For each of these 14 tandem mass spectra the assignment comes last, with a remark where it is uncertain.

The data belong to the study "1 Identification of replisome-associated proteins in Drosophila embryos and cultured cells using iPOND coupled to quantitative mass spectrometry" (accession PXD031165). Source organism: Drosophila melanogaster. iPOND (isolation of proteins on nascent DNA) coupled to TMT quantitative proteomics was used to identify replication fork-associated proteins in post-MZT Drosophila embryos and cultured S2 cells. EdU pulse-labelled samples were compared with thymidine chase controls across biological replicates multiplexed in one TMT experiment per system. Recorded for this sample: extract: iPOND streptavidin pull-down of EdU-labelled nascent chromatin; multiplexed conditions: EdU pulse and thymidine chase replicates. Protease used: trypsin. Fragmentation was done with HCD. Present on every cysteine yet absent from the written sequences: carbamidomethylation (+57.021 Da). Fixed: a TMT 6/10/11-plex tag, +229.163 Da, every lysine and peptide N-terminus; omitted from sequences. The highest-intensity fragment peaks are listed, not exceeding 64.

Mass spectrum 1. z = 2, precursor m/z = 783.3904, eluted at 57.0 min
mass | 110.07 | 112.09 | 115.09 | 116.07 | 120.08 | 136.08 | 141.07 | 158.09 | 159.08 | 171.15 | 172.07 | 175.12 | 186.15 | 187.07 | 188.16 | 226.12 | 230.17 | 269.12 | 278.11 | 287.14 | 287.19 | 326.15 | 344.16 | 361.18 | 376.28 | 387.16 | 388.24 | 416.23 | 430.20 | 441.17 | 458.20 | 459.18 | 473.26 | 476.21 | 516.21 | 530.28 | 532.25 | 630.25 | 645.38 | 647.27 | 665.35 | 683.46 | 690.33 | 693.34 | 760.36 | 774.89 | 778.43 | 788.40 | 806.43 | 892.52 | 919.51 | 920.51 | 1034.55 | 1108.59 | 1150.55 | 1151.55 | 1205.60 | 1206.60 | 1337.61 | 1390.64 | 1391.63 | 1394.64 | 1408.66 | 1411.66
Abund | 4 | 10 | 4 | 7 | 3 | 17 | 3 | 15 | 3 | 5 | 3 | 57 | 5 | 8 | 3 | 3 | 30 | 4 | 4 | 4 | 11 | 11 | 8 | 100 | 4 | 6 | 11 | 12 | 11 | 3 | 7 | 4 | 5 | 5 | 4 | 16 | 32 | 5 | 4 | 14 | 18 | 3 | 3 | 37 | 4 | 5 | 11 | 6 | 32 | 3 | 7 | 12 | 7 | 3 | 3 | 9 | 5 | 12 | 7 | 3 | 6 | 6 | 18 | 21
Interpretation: GEGGYLINGN(deam)GER 0.95
What each peak is: y3 at 361.18, y1 at 175.12, b5 at 693.34, b6 at 806.43, whole tag at 230.17, a5 at 665.35, imm(Y) at 136.08, b4 at 530.28, y1-NH3 at 158.09, y6 at 647.27, b2 at 416.23, a6 at 778.43, b1 at 287.19, a2 at 388.24, imm(R-NH3) at 112.09, int EG at 187.07, y3-NH3 at 344.16, y4-H2O at 458.20, b7 at 919.51, y4 at 476.21, b10 at 1205.60, b3 at 473.26, y6-NH3 at 630.25, prec-NH3²⁺ at 774.89, y4-NH3 at 459.18, y7 at 760.36, y2-NH3 at 287.14, int GGY at 278.11, y5-NH3 at 516.21, int EG-CO at 159.08, y11 at 1150.55, int NG at 172.07

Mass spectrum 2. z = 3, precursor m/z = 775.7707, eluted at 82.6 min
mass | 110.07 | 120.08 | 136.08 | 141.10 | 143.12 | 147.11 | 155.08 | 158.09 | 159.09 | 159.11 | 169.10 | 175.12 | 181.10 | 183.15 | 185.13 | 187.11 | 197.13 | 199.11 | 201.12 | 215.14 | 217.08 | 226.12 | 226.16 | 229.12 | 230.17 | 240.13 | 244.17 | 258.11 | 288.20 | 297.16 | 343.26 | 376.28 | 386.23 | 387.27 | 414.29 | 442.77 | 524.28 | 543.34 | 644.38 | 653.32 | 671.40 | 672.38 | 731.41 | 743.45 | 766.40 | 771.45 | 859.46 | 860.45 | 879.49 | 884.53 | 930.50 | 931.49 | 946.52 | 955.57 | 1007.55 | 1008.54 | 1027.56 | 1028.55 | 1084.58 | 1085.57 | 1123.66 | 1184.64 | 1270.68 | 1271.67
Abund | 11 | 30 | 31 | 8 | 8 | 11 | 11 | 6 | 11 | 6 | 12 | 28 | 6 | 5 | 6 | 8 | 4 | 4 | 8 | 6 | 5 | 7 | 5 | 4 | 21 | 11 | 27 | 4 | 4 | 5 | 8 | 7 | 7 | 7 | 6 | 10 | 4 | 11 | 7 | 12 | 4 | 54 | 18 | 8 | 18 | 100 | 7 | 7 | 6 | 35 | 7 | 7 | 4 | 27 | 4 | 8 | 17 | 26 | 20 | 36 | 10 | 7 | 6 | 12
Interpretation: LAEEVIAVSVGPAQSQEVIR with an M+1 precursor 0.85
What each peak is: b5 at 771.45, b4 at 672.38, b6 at 884.53, y1 at 175.12, b7 at 955.57, whole tag at 230.17, y10 at 1084.58, y6 at 731.41, y9 at 1027.56, y12+i at 1271.67, int PA at 169.10, int GP at 155.08, b3 at 543.34, b9-H2O at 1123.66, int PA-CO at 141.10, int EV-CO at 201.12, a5 at 743.45, b1 at 343.26, int VS at 187.11, a4 at 644.38, int GPA at 226.12, y7 at 859.46, y8 at 930.50, y3 at 387.27, y12 at 1270.68, int VS-CO at 159.11, b2 at 414.29, y1-NH3 at 158.09, int IA at 185.13, int PAQ at 297.16, y2 at 288.20, int EV at 229.12, int QE at 258.11

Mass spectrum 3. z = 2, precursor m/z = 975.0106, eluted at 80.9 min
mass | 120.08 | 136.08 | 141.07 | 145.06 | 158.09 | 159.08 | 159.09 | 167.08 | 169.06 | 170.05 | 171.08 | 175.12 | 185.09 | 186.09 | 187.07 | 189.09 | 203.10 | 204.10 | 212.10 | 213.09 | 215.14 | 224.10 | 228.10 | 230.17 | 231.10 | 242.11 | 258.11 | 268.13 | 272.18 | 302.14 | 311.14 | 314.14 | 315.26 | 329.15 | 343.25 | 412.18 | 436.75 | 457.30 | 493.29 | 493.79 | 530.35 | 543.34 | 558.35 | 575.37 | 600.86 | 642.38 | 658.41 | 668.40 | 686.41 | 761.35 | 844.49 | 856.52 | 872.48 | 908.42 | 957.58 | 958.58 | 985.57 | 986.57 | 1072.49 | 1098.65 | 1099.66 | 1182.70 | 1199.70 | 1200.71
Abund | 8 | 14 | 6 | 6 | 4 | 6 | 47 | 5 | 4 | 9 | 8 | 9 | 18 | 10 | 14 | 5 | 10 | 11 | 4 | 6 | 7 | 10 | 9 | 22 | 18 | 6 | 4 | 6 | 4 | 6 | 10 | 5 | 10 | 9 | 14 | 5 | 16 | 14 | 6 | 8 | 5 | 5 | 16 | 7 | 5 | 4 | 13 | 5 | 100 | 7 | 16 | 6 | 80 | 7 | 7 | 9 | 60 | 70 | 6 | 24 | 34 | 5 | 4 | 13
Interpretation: INTQWLLTSGTTEANA 0.99
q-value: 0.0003 | Termini: one end was not made by the enzyme
What each peak is: b4 at 686.41, b5 at 872.48, b6+i at 986.57, b6 at 985.57, imm(W) at 159.09, b7 at 1098.65, whole tag at 230.17, int TE at 231.10, int TT-H2O at 185.09, a5 at 844.49, b3 at 558.35, b1 at 343.25, b2 at 457.30, y2-NH3 at 187.07, a4 at 658.41, y2 at 204.10, int TT at 203.10, y2-H2O at 186.09, a1 at 315.26, a6+i at 958.58, int TS-H2O at 171.08, a6 at 957.58, int LT at 215.14, int TE-H2O at 213.09, int GT-H2O at 141.07, int SG at 145.06, int TEA at 302.14, int GT at 159.08, int TS at 189.09, a3 at 530.35, b4-H2O at 668.40, b8 at 1199.70, y3-NH3 at 258.11

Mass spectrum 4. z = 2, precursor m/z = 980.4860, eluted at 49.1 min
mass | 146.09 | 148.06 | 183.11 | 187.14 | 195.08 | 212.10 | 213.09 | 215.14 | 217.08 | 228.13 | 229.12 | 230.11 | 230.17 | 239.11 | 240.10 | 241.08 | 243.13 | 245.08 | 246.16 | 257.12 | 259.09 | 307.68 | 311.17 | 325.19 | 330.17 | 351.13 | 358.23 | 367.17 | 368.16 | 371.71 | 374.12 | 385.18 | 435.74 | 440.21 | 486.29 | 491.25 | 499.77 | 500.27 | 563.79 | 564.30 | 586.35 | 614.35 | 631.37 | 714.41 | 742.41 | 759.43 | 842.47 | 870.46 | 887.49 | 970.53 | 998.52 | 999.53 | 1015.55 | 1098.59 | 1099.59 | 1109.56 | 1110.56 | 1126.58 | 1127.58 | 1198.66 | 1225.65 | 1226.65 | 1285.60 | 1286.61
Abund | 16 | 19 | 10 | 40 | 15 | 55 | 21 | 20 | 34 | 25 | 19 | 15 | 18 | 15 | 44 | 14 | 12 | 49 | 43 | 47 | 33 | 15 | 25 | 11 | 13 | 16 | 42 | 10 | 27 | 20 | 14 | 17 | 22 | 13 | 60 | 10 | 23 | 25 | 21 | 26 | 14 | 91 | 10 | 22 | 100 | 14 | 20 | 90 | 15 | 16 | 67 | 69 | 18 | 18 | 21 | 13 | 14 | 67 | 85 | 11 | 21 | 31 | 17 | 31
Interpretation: QQQQQQQVQTIDEE with an M+1 precursor 0.99
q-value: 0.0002
What each peak is: b4 at 742.41, b3 at 614.35, b5 at 870.46, b7+i at 1127.58, b6+i at 999.53, b6 at 998.52, b7 at 1126.58, b2 at 486.29, b1 at 358.23, y2-H2O at 259.09, b8+i at 1226.65, a4 at 714.41, b8 at 1225.65, a7+i at 1099.59, a5 at 842.47, y1 at 148.06, a7 at 1098.59, whole tag at 230.17, int QQQ at 385.18, a6 at 970.53, a3 at 586.35, y3-H2O at 374.12, b7-NH3+i at 1110.56, b7-NH3 at 1109.56, int TID at 330.17

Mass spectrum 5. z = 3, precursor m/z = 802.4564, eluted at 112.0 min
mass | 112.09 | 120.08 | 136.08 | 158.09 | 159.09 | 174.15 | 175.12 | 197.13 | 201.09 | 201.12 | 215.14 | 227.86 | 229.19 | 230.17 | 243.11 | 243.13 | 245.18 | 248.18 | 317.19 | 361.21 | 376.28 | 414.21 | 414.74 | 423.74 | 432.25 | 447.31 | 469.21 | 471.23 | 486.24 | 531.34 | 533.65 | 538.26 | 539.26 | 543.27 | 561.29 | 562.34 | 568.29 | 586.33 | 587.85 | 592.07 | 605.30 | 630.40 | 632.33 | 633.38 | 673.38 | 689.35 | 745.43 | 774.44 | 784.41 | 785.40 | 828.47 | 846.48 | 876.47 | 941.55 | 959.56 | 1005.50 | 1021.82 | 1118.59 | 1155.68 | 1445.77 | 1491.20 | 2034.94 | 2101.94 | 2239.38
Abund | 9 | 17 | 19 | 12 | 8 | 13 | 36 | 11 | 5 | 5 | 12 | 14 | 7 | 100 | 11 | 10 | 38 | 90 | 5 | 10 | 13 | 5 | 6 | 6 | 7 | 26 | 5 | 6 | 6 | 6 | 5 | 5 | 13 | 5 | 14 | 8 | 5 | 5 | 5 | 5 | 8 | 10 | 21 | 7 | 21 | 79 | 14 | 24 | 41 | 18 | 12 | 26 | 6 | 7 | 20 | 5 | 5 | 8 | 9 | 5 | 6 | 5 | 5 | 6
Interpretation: TSIVDTIITIIEENADAK with an M+1 precursor 0.99
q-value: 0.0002
What each peak is: whole tag at 230.17, y2 at 447.31, b6 at 846.48, b7 at 959.56, b5 at 745.43, y1 at 376.28, b6-H2O at 828.47, b4 at 630.40, b9-H2O at 1155.68, y3 at 562.34, y8 at 1118.59, b7-H2O at 941.55, y4 at 633.38, y6 at 876.47, b3 at 531.34, y4²⁺ at 317.19, y7 at 1005.50

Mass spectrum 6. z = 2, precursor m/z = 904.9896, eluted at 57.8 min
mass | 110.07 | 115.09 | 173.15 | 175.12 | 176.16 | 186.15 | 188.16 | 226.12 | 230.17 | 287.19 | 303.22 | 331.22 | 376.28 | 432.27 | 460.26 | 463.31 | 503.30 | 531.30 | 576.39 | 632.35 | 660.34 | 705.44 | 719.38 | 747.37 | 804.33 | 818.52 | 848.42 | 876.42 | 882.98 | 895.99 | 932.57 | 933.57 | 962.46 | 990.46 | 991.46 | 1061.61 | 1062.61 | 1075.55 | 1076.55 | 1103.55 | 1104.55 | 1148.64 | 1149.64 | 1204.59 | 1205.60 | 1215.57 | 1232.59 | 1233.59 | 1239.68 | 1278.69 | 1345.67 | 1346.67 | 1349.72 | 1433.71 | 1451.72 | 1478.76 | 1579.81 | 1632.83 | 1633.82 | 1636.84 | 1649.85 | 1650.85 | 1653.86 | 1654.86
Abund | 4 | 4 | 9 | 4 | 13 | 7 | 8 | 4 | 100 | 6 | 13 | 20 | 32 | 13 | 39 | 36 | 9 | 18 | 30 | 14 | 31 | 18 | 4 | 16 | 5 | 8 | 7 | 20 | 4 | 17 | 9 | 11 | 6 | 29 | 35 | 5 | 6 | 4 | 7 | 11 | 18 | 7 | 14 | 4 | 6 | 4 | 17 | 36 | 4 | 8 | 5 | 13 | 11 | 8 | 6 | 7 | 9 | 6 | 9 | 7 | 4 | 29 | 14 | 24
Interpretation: TEAESENLELSK with an M+1 precursor 0.99
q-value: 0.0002
What each peak is: whole tag at 230.17, b2 at 460.26, y2 at 463.31, b9+i at 1233.59, b7+i at 991.46, y1 at 376.28, b4 at 660.34, y3 at 576.39, b7 at 990.46, b1 at 331.22, b6 at 876.42, b8+i at 1104.55, y4 at 705.44, b3 at 531.30, b9 at 1232.59, b5 at 747.37, y8+i at 1149.64, a4 at 632.35, a1 at 303.22, a2 at 432.27, b10+i at 1346.67, b8 at 1103.55, y6+i at 933.57, y6 at 932.57, a3 at 503.30, y5 at 818.52, y8 at 1148.64, a6 at 848.42, a8+i at 1076.55, a7 at 962.46, a9+i at 1205.60, y7+i at 1062.61, b10 at 1345.67, y7 at 1061.61, b9-NH3 at 1215.57, a8 at 1075.55, a5 at 719.38, a9 at 1204.59

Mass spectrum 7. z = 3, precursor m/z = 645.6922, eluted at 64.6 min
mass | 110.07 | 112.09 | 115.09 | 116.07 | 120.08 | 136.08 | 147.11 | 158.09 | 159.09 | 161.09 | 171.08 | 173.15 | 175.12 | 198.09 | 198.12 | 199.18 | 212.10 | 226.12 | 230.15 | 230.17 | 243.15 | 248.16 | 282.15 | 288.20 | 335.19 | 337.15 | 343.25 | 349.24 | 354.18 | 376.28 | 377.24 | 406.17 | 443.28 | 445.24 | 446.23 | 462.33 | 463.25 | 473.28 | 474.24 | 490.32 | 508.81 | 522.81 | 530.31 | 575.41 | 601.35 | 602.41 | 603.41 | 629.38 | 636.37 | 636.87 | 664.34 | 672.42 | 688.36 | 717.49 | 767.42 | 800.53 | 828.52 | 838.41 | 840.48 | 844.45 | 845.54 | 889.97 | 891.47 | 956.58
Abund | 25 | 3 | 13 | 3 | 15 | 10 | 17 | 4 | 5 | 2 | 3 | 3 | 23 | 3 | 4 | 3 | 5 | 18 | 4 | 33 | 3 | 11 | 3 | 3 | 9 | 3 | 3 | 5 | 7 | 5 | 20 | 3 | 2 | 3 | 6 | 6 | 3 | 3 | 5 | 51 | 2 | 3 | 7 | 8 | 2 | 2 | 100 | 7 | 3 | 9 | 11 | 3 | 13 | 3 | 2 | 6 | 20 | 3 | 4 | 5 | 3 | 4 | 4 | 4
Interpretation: NVSVPNHINELAELR with an M+1 precursor 0.65
What each peak is: whole tag at 230.17, imm(H) at 110.07, y1 at 175.12, b4 at 629.38, b3 at 530.31, y7 at 844.45, y1-NH3 at 158.09, b6 at 840.48, y2 at 288.20, imm(R-NH3) at 112.09, b2 at 443.28

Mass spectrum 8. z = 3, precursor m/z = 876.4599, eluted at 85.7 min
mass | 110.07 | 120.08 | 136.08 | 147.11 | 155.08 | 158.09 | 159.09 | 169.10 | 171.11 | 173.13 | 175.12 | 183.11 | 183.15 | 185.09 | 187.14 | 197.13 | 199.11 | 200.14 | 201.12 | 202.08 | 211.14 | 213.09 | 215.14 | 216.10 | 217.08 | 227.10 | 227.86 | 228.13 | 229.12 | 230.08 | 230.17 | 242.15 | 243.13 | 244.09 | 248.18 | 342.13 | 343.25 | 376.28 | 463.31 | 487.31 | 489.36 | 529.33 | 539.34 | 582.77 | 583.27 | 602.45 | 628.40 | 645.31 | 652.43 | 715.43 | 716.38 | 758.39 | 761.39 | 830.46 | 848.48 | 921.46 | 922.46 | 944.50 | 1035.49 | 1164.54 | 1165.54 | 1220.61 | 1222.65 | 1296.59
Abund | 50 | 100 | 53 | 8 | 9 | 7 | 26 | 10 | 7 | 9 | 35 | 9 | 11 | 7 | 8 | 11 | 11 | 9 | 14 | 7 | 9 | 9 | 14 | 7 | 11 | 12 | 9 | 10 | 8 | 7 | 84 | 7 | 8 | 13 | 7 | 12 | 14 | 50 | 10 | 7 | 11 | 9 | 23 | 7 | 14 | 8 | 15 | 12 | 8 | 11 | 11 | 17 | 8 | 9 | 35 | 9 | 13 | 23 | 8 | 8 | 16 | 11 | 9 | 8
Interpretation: IWVSNDFEIAPEDTQ(deam)LYK 0.60; alternatively IWVSNDFEIAPEDTQLYK with an M+1 precursor 0.15; alternatively IWVSN(deam)DFEIAPEDTQLYK 0.10
The 1 Da shift has two readings: isotope or deamidation.
What each peak is (best match): imm(F) at 120.08, whole tag at 230.17, imm(Y) at 136.08, y1 at 376.28, imm(W) at 159.09, y2 at 539.34, b6 at 944.50, b3 at 628.40, b1 at 343.25, int PED at 342.13, b4 at 715.43, b8 at 1220.61, b2 at 529.33, y3 at 652.43

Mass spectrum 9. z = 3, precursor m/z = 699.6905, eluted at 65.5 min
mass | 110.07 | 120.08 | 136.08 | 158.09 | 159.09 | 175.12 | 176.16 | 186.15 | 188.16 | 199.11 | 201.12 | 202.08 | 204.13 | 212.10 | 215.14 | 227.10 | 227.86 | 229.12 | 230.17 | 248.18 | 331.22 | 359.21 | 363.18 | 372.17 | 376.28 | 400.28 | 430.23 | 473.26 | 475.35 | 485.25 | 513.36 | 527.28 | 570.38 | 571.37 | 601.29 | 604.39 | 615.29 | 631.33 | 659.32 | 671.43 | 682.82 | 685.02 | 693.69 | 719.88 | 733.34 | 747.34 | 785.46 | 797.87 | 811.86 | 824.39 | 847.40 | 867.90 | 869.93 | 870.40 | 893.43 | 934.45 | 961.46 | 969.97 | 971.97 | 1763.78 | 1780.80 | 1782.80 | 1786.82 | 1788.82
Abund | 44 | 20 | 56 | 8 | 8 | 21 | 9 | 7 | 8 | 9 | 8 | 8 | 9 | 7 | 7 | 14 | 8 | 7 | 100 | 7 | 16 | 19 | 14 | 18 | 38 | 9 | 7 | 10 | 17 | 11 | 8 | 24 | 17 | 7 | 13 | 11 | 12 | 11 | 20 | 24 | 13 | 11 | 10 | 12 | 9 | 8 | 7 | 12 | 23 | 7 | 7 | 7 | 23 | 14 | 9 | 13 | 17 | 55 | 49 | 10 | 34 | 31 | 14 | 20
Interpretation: ENGEYALSNYTEVK, carrying a sodium ion in place of a proton (+21.982 Da) at an undetermined site 0.40
What each peak is: whole tag at 230.17, imm(Y) at 136.08, y1 at 376.28, y13²⁺ at 869.93, b4 at 659.32, b1 at 359.21, y2 at 475.35, a1 at 331.22, y10²⁺ at 719.88, a4 at 631.33, prec-H2O³⁺ at 693.69, b2 at 473.26, b6 at 893.43

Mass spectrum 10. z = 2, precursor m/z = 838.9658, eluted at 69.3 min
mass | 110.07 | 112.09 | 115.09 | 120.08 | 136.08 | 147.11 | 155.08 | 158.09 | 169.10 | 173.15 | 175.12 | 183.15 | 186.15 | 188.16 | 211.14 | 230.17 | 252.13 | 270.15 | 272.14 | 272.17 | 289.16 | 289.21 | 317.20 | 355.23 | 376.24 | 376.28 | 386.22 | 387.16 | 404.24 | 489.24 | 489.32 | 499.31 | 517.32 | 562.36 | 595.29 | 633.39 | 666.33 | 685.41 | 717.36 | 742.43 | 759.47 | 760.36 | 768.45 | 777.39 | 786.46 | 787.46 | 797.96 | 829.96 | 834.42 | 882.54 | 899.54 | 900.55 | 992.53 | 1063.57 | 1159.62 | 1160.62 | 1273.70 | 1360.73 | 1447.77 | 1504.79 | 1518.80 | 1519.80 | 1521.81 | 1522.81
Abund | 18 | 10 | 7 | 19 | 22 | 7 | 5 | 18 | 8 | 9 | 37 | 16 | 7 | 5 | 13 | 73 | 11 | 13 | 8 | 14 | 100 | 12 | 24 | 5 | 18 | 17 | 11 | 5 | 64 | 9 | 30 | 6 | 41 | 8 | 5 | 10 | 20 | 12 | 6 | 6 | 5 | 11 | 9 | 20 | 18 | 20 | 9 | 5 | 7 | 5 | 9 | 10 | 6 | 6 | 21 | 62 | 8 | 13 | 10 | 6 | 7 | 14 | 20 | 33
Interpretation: SSLPATIPLYDGGR with an M+1 precursor 0.99
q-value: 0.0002
What each peak is: y3 at 289.16, whole tag at 230.17, b2 at 404.24, y11+i at 1160.62, b3 at 517.32, y1 at 175.12, a3 at 489.32, b1 at 317.20, imm(Y) at 136.08, y11 at 1159.62, y7 at 777.39, b6+i at 787.46, b6 at 786.46, a2 at 376.24, y1-NH3 at 158.09, int LP-CO at 183.15, int PAT at 270.15, int LP at 211.14, a1 at 289.21, b5 at 685.41, y7-NH3 at 760.36, int PAT-H2O at 252.13, b2-H2O at 386.22, b7+i at 900.55, imm(R-NH3) at 112.09, b6-H2O at 768.45, b7 at 899.54, int PLYD at 489.24, y3-NH3 at 272.14, int PA at 169.10, b3-H2O at 499.31, y4-NH3 at 387.16

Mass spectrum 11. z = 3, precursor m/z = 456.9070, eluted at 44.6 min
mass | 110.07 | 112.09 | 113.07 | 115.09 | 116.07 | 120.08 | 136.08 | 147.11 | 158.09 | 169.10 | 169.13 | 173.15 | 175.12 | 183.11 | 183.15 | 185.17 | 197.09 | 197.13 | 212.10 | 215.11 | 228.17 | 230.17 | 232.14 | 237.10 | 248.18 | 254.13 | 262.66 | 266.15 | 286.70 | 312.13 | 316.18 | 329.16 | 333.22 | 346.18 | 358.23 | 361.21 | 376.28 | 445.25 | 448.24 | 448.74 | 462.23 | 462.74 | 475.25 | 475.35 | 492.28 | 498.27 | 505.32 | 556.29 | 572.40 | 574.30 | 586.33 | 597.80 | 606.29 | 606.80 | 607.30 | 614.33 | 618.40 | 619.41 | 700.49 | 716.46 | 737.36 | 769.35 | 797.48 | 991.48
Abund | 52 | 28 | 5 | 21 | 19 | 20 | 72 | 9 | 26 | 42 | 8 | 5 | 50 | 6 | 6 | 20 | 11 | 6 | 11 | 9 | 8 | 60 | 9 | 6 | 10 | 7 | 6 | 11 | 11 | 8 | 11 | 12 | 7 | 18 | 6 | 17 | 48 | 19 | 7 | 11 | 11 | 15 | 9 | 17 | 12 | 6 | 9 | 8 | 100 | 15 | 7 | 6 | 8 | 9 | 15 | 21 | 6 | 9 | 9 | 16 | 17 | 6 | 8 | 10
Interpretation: MNRYEVNGR with an M+1 precursor 0.99
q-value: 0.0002
What each peak is: imm(Y) at 136.08, whole tag at 230.17, y1 at 175.12, imm(R-NH3) at 112.09, y1-NH3 at 158.09, b3-NH3 at 614.33, y4 at 445.25, y3 at 346.18, b1 at 361.21, y6 at 737.36, b5²⁺+i at 462.74, y5 at 574.30, y3-NH3 at 329.16, b3²⁺ at 316.18, b5²⁺ at 462.23, b2 at 475.25, y2 at 232.14, y2-NH3 at 215.11, y5-H2O at 556.29, a1 at 333.22

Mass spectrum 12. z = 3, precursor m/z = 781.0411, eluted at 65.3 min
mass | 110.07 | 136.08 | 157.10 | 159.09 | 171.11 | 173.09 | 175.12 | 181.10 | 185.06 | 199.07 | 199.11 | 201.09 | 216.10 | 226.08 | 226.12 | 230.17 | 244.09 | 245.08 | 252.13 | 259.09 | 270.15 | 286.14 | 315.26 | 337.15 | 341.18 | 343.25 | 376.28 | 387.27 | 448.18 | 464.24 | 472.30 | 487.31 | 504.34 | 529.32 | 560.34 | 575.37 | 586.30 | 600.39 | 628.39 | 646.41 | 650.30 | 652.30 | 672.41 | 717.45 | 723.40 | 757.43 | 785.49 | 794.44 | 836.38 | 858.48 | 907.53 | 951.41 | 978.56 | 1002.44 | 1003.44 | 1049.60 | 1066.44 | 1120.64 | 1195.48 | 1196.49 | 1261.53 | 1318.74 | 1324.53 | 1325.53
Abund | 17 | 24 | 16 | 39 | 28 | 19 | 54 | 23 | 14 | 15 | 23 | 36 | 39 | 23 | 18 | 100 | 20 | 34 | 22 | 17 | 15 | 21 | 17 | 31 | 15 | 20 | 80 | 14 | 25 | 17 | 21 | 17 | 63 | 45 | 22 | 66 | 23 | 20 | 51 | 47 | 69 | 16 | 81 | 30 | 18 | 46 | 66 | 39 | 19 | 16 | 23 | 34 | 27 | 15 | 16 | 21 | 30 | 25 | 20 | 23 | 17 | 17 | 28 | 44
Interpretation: SM(ox)ADWDDEEVAEAAAQK with an M+1 precursor 0.99
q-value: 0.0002
What each peak is: whole tag at 230.17, y1 at 376.28, b4 at 650.30, y3 at 575.37, y2 at 504.34, y4 at 646.41, b9+i at 1325.53, imm(W) at 159.09, b6 at 951.41, b7 at 1066.44, y5 at 717.45, b9 at 1324.53, b4-CH4SO at 586.30, b8+i at 1196.49, b8 at 1195.48, b5 at 836.38, y2-NH3 at 487.31, b2 at 464.24, b7-CH4SO+i at 1003.44, b7-CH4SO at 1002.44

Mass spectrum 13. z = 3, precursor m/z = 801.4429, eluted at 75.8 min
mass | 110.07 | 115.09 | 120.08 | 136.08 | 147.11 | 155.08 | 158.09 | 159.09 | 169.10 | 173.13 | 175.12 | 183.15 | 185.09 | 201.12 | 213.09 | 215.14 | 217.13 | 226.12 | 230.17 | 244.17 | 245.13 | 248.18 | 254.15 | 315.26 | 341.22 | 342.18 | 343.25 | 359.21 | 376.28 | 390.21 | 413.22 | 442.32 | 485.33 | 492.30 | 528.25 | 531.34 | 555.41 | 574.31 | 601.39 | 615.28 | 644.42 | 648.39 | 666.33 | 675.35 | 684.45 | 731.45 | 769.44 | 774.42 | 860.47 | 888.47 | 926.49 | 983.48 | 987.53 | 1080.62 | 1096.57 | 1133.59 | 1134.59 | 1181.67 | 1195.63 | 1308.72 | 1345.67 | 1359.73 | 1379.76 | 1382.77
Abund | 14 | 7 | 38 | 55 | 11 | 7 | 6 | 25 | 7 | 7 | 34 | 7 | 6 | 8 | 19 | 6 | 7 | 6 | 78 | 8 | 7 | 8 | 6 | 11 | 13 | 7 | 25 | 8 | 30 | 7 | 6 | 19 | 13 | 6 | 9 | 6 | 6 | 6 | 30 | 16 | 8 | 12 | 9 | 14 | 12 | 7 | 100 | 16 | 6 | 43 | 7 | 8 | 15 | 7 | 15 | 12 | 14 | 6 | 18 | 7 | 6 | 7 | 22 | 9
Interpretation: TSLLSASEDPDIVLEPQK with an M+2 precursor 0.25; alternatively TSLLSASEDPDIVLEPQ(deam)K with an M+1 precursor 0.20
The 1 Da shift has two readings: isotope or deamidation.
What each peak is (best match): whole tag at 230.17, y3 at 601.39, y1 at 376.28, b9+i at 1134.59, b9 at 1133.59, y10 at 1382.77, b4 at 644.42, b5 at 731.45, b3 at 531.34, b11 at 1345.67

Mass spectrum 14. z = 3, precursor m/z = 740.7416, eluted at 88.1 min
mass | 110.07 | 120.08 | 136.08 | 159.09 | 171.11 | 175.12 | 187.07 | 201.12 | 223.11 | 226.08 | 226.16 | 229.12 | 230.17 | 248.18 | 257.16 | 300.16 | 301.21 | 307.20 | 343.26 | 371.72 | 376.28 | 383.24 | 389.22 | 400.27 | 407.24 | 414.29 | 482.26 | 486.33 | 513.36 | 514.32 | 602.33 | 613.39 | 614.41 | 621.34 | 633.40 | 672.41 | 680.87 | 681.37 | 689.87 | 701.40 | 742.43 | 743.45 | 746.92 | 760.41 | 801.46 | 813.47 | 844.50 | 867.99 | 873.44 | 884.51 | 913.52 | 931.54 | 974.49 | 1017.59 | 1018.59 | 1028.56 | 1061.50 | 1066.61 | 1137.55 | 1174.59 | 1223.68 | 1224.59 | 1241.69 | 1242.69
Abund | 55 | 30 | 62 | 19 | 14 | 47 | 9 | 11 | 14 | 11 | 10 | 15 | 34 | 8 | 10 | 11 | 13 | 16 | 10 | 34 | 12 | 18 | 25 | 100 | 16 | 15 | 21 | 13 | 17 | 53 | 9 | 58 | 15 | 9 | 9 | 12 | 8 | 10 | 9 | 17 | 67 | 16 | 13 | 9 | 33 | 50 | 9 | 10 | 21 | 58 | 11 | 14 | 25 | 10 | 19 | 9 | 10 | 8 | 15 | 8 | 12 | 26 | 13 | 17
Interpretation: no reliable match